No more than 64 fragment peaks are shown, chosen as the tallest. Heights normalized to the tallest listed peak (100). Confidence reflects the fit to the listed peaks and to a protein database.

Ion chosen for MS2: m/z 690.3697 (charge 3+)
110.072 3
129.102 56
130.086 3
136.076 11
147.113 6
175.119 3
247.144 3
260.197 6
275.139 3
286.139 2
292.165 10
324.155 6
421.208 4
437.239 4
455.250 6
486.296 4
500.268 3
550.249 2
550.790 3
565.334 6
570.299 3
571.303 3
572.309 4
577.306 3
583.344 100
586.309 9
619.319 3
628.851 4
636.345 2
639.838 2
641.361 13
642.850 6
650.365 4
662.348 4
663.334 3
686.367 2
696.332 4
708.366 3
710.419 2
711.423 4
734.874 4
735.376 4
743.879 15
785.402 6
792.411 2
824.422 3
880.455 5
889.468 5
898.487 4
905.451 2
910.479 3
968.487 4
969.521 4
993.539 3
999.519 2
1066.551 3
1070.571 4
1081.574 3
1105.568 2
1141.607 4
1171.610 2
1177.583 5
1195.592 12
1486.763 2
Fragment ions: immonium H = 110.072; y1-H2O = 129.102; y1-NH3 = 130.086; immonium Y = 136.076; y1 = 147.113; y2 = 260.197; b2-NH3 = 275.139; b2 = 292.165; internal PPE = 324.155; b3 = 421.208; internal PPEL = 437.239; y4 = 486.296; b8 2+ = 500.268; b4 = 550.249; b9 2+ = 550.790; y5-H2O = 565.334; y11 2+ = 571.303; b10-H2O 2+ = 577.306; y5 = 583.344; b10 2+ = 586.309; y12 2+ = 639.838; b11 2+ = 642.850; b5 = 663.334; b12 2+ = 686.367; b13-H2O 2+ = 734.874; b13-H2O 2+ iso1 = 735.376; b13 2+ = 743.879; y7 = 785.402; b14 2+ = 792.411; y16 2+ = 889.468; y8 = 898.487; b16 2+ = 905.451; b7-H2O = 910.479; y9 = 969.521; b8 = 999.519; y10 = 1070.571; y11 = 1141.607; b10 = 1171.610; b13 = 1486.763
Peptide: YKEEIKHATAISDPPELK - 0.99
Modifications: none | Formula: C93H149N23O30 | Precursor mass error: +1.5 ppm | Matched intensity: 76% | Bond coverage: 15 of 17 | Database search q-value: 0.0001 | Order taken from the database: Y1-K2, P15-E16

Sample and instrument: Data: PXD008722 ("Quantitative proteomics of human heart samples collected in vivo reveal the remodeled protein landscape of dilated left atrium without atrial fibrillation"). The sample was taken from Homo sapiens. Tissue homogenized, TCA precipitated, reduced/alkylated, Lys-C/trypsin in-solution digest, C18 SepPak desalting, high-pH reversed-phase prefractionation into 12 fractions; nano-LC C18 1 h gradient, Q Exactive HF, positive ESI, data-dependent Top12 HCD. Sample conditions: material: right atrium biopsy; clinical group: mitral valve regurgitation; fraction: 6. The proteins underwent trypsin digestion. Peptide fragmentation: HCD.